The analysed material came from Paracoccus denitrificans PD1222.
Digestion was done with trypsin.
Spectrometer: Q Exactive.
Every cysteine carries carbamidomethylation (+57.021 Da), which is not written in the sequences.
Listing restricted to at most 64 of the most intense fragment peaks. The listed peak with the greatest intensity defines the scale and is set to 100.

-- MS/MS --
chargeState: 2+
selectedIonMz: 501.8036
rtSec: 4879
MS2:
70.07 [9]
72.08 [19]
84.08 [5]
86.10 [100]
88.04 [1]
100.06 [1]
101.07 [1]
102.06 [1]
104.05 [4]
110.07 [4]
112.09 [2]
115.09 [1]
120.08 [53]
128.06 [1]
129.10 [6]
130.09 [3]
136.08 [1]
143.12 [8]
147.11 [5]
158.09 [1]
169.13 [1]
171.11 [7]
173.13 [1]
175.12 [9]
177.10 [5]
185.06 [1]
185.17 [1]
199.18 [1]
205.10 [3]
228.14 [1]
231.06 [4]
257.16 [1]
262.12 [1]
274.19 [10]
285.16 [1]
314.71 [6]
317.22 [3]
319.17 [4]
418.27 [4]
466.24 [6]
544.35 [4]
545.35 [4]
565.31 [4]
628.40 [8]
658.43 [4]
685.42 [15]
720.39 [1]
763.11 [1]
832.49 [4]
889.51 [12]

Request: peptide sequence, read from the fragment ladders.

Precursor (2+) at m/z 501.8036: neutral mass 1001.593 Da.

Reading the y ions from the C-terminus, with water plus a proton (19.018) as the start:
y1 147.11: +128.09 = K
y3 317.22: +170.11 = possibly A + V, or G + L/I
y4 418.27: +101.05 = T
y6 628.40: +210.13 = possibly L/I + P
y7 685.42: +57.02 = G
y8 832.49: +147.07 = F
y9 889.51: +57.02 = G
MH+ minus the last y ion: 113.09 = L/I

Reading, N- to C-terminus: LGFG<gap 210.13>T<gap 170.11>K (unresolved stretches are given as masses). Each L may be isoleucine.

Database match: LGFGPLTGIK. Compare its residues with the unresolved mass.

Gap 210.13 -> PL (210.137)
Gap 170.11 -> GI (170.106)
Its calculated mass is 1001.591 Da, and the precursor gives 1001.593.

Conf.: confident, 99%
Ions assigned:
70.07 imm(P)
84.08 imm(K-NH3)
86.10 imm(L/I)
120.08 imm(F)
129.10 y1-H2O+
130.09 y1-NH3+
143.12 a2+
147.11 y1+
171.11 b2+
177.10 GF-CO internal
205.10 GF internal
262.12 GFG internal
314.71 y6++
317.22 y3+
418.27 y4+
628.40 y6+
685.42 y7+
832.49 y8+
889.51 y9+